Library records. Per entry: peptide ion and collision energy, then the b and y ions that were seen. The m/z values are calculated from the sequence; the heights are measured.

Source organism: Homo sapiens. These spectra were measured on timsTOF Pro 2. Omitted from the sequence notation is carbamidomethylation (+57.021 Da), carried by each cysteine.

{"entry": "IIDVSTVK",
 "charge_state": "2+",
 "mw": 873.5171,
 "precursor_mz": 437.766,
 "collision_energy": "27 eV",
 "moz": [648.36, 761.44, 434.26, 533.33, 246.18, 347.23, 227.18, 342.20, 441.27],
 "RelativeIntensity": [100, 48, 22, 22, 16, 13, 5, 2, 2],
 "assignment": ["y6", "y7", "y4", "y5", "y2", "y3", "b2", "b3", "b4"]}

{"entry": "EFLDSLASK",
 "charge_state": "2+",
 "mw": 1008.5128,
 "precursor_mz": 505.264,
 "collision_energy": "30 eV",
 "moz": [620.32, 733.41, 505.30, 418.27, 305.18, 234.14, 277.12, 776.38, 880.48, 505.23, 390.20],
 "RelativeIntensity": [100, 77, 52, 32, 30, 12, 12, 11, 10, 7, 6],
 "assignment": ["y6", "y7", "y5", "y4", "y3", "y2", "b2", "b7", "y8", "b4", "b3"]}

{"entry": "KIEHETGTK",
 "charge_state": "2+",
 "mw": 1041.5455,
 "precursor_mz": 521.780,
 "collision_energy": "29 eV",
 "moz": [801.37, 795.40, 406.23, 896.45, 738.38, 535.27, 914.46, 248.16, 672.33, 508.29, 637.33],
 "RelativeIntensity": [100, 47, 42, 40, 34, 32, 31, 30, 24, 19, 15],
 "assignment": ["y7", "b7", "y4", "b8", "b6", "y5", "y8", "y2", "y6", "b4", "b5"]}

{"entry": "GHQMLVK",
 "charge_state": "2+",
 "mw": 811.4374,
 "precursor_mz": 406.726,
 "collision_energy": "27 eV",
 "moz": [323.15, 567.27, 454.19, 618.36, 195.09, 246.18, 490.31, 359.27, 755.42, 666.34],
 "RelativeIntensity": [100, 59, 54, 41, 18, 17, 11, 8, 7, 6],
 "assignment": ["b3", "b5", "b4", "y5", "b2", "y2", "y4", "y3", "y6", "b6"]}

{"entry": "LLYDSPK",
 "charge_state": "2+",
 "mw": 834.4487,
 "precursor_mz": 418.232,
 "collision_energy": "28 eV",
 "moz": [609.29, 331.20, 446.22, 227.18, 722.37, 244.17, 592.30],
 "RelativeIntensity": [100, 58, 56, 53, 35, 33, 7],
 "assignment": ["y5", "y3", "y4", "b2", "y6", "y2", "b5"]}

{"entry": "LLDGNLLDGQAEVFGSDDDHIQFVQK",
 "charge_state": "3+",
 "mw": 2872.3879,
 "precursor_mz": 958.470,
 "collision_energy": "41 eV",
 "moz": [565.29, 768.36, 1250.58, 275.17, 649.37, 854.46, 626.35, 1124.53],
 "RelativeIntensity": [100, 100, 98, 94, 58, 42, 23, 21],
 "assignment": ["y9^2", "y13^2", "b23^2", "y2", "y5", "b8", "b6", "y20^2"]}

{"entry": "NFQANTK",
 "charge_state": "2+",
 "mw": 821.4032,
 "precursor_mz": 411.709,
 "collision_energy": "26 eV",
 "moz": [561.30, 433.24, 362.20, 248.16, 262.12, 708.37],
 "RelativeIntensity": [100, 45, 34, 18, 9, 5],
 "assignment": ["y5", "y4", "y3", "y2", "b2", "y6"]}

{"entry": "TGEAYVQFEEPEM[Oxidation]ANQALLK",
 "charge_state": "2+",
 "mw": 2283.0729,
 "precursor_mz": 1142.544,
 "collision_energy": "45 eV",
 "moz": [621.29, 1598.67, 1154.50, 686.42, 260.20, 749.35, 522.22, 757.46, 359.16, 572.38, 373.28, 1130.59, 1388.67],
 "RelativeIntensity": [100, 93, 88, 79, 71, 69, 57, 52, 50, 50, 26, 26, 24],
 "assignment": ["b6", "b14", "b10", "y6", "y2", "b7", "b5", "y7", "b4", "y5", "y3", "y10", "y12"]}

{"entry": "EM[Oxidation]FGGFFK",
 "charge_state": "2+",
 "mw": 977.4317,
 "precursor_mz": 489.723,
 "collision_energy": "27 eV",
 "moz": [702.36, 555.29, 294.18, 498.27, 277.09, 441.25, 538.20, 849.40],
 "RelativeIntensity": [100, 83, 57, 51, 49, 29, 12, 11],
 "assignment": ["y6", "y5", "y2", "y4", "b2", "y3", "b5", "y7"]}

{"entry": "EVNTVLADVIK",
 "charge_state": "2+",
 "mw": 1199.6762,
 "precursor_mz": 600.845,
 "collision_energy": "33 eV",
 "moz": [658.41, 757.48, 858.53, 474.29, 545.33, 359.27, 543.28, 972.57, 444.21, 260.20],
 "RelativeIntensity": [100, 85, 63, 54, 54, 46, 27, 24, 23, 10],
 "assignment": ["y6", "y7", "y8", "y4", "y5", "y3", "b5", "y9", "b4", "y2"]}